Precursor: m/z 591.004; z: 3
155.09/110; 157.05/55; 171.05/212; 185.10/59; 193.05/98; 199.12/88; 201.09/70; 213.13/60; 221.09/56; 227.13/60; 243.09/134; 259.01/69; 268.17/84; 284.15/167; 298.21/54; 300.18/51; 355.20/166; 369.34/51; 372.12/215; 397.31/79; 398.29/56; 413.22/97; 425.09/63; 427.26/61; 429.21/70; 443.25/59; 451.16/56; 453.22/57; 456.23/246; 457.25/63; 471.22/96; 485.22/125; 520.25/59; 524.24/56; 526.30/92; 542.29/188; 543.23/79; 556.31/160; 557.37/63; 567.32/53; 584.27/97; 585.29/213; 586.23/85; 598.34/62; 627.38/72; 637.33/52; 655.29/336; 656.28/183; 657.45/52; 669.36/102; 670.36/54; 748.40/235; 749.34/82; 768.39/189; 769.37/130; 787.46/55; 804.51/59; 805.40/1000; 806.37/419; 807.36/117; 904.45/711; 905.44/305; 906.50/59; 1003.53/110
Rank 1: VAIIEELVVGYETSLK[Label:13C(6)15N(2)] - 0.99
Chemical formula: C75[13C]6H135N15[15N]2O26 | Theoretical neutral mass: 1769.9906 Da | Share of listed intensity explained: 63% | Taxon: Homo sapiens | Residues the ladder does not order: V1-A2
Fragment ions:
y(1)+	155.09
b(2)+	171.05
b(4)++	199.12
y(2)+	268.17
b(3)+	284.15
y(3)+	355.20
b(4)+	397.31
y(4)+	456.23
y(4)+ isotope	457.25
b(5)+	526.30
y(5)-H2O+	567.32
y(5)+	585.29
y(5)+ isotope	586.23
b(6)-H2O+	637.33
b(6)+	655.29
b(6)+ isotope	656.28
y(6)+	748.40
y(6)+ isotope	749.34
b(7)+	768.39
y(7)-H2O+	787.46
y(7)+	805.40
y(7)+ isotope	806.37
y(8)+	904.45
y(8)+ isotope	905.44
y(9)+	1003.53

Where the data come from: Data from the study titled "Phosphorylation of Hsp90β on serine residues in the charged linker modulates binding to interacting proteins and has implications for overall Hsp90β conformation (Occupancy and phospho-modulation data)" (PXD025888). Taxonomy: Homo sapiens. The instrument used was Orbitrap Fusion. Expect fragment mass errors of up to 0.5 m/z.